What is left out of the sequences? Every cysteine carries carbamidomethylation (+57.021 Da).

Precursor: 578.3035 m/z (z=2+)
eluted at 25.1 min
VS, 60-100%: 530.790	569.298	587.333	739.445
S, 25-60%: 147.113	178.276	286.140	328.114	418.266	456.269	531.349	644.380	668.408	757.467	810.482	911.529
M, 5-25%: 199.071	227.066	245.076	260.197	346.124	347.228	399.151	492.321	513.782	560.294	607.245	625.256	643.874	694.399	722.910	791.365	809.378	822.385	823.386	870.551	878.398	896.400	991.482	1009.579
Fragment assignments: y1 +K (147.11); y2 +L (260.20); y3 +S (347.23); y4 +A (418.27); y5 +I (531.35); y6 +H (668.41); y7 +A (739.45); y8 +A (810.48); y9 +T (911.53); y9 2+ (456.27); y10 2+ +D (513.78); b2 +ED (245.08); b3 +T (346.12); b6 +AAH (625.26); b8 +IA (809.38); b2-H2O (227.07); b3-H2O (328.11); b4-H2O (399.15); b6-H2O (607.25); b8-H2O (791.37); b9-H2O (878.40); b10-H2O (991.48); prec-H2O 2+ (569.30)
Peptide call: EDTAAHIASLK
Probability correct: 99%
Next best: -
Molecular formula: C49H82N14O18
Calculated mass: 1154.5932 Da
Precursor error: -0.6 ppm
Taxon: Homo sapiens
Measured neutral mass: 1154.592 Da

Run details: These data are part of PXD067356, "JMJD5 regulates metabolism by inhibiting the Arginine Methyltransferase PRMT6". Organisms in this study: Homo sapiens and Mus musculus. Digestion enzyme: trypsin. Which instrument and fragmentation? Orbitrap Fusion Lumos and HCD.